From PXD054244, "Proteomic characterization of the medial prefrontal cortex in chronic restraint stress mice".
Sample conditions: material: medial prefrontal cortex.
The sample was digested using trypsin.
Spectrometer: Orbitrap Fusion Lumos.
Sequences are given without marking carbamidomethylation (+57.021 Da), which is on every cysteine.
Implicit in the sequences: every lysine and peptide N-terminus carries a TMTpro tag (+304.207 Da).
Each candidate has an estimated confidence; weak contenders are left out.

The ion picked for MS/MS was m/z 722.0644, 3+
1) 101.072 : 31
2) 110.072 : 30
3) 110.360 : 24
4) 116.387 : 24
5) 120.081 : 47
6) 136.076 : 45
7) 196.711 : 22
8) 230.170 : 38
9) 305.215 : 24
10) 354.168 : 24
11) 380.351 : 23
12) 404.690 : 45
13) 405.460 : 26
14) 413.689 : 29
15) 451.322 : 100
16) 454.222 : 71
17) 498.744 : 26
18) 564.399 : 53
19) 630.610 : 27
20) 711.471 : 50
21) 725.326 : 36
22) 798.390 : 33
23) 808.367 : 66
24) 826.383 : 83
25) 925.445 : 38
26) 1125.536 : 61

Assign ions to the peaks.
101.072 is imm Q, 120.081 is imm F, 305.215 is intact tag, 451.322 is y1, 564.399 is y2, 711.471 is y3, 725.326 is b3, 808.367 is b4-18, 826.383 is b4, 925.445 is b5, 1125.536 is b7

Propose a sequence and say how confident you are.
ECMTVAEISQFLK
Confidence: 99%
Not ruled out: none

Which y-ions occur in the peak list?
y1, y2 and y3.

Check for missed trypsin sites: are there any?
The peptide contains none.

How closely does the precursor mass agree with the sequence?
The m/z should be 722.0594 in theory, so the error is +6.9 ppm.